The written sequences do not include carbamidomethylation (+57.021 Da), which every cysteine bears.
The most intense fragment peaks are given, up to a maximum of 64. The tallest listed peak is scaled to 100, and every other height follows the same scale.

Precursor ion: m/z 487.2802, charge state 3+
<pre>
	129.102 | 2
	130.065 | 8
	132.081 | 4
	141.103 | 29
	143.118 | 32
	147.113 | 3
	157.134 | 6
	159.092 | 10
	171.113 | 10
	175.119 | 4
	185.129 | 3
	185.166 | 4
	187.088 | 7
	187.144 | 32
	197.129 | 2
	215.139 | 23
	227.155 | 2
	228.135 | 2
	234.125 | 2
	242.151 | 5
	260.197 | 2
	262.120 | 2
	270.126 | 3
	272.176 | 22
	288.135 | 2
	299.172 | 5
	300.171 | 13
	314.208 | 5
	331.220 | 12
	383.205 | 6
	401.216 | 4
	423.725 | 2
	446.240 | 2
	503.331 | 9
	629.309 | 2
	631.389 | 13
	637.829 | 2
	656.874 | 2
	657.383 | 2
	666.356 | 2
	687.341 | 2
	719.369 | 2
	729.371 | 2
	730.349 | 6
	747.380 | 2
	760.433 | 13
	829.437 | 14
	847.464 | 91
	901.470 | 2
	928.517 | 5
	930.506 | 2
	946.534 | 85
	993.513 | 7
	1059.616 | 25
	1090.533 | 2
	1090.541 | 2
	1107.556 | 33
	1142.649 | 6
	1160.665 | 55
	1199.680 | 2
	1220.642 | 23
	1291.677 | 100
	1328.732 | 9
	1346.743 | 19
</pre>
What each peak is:
y1: 147.113
y2: 260.197
y4: 503.331
y5: 631.389
y6: 760.433
y7: 847.464
y8: 946.534
y9: 1059.616
y10: 1160.665
y11: 1346.743
b2: 300.171
b3: 401.216
y1-18: 129.102
y8-18: 928.517
y10-18: 1142.649
y11-18: 1328.732
b3-18: 383.205
a2: 272.176
int TL-28: 187.144
int TL-18: 197.129
int TL: 215.139
int WT-18: 270.126
int WT: 288.135
int TLV: 314.208
immonium W: 159.092
Proposed peptides: {"LWTLVSEQSRLK": 0.99}
Modifications: none
Theoretical neutral mass: 1458.8195 Da
Matched intensity: 57%
Cleavages seen: 10 of 11
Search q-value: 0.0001
Protein match: Large ribosomal subunit protein uL15 (LOC113508582, A0A7E5X521)
Protein positions: 78-89
Precursor neutral mass: 1458.819 Da
Stretches of unproven order: S9-R10

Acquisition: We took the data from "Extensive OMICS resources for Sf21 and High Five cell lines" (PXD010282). The study's record names Spodoptera frugiperda and Trichoplusia ni. Recorded for this sample: strain: High Five; material: cells; extract: tryptic peptides, high pH reversed-phase prefractionated; method: MaxQuant Andromeda peak list, HCD FTMS. Protease: trypsin. Where isotope peaks gave a fragment's charge, it was converted to its singly charged m/z.